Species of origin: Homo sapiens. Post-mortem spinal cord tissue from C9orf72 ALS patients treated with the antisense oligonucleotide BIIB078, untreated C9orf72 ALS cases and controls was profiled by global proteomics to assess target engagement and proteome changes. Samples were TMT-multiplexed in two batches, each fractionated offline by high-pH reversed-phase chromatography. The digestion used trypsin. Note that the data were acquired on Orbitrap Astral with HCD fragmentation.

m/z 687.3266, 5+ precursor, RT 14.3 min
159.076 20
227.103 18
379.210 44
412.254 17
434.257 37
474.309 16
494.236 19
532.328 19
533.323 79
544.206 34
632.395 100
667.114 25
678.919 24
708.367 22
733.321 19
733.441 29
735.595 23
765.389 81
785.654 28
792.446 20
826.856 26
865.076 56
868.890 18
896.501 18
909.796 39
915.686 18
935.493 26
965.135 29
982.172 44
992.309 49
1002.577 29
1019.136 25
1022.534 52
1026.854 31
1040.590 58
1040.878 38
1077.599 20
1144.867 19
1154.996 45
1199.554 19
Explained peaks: 379.210 [y(3)], 494.236 [y(4)], 708.367 [y(6)], 765.389 [y(7)], 935.493 [y(9)], 1022.534 [y(10)], 434.257 [b(1)], 533.323 [b(2)], 632.395 [b(3)], 733.441 [b(4)], 544.206 [internal PEAMD]
Best candidate: [TMTpro]-EVVTSEDGSDC[Carbamidomethyl]PEAMDLGTLSGIGTLDGFR
Confidence: 90%
Modified residues: a TMTpro tag on the N-terminus and carbamidomethylation on C11
Molecular formula: C137[13C]7H231N35[15N]2O55S2
Mass error: -2.0 ppm
Matched intensity: 39%
Bond coverage: 10 of 29
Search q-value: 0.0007
Protein: Fibrinogen alpha chain (FGA, P02671)
Position in protein: 481-510
Residues whose order the peaks leave open: S5-L20, G22-I23, T25-L26, G28-R30